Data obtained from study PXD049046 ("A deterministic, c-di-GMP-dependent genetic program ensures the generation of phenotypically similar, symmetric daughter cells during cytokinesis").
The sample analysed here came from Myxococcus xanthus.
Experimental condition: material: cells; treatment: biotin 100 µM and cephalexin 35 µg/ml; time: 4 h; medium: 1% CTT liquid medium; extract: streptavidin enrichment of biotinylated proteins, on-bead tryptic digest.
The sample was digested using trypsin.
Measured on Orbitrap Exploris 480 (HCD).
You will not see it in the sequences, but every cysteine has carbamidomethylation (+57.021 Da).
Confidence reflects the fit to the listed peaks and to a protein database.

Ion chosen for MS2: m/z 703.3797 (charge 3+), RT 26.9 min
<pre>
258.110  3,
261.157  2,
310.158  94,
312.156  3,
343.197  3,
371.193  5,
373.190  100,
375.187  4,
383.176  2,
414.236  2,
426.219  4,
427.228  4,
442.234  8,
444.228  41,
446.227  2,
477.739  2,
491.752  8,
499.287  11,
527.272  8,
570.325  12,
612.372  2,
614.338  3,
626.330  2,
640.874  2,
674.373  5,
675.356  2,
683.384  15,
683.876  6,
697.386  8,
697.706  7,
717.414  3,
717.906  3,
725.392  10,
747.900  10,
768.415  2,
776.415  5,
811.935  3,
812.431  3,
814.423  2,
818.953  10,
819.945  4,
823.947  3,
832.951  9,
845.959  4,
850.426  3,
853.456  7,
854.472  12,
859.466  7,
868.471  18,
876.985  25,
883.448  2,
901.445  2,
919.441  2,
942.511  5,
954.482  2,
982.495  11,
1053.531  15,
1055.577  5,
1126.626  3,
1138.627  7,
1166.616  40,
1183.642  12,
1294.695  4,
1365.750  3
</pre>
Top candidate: no peptide assigned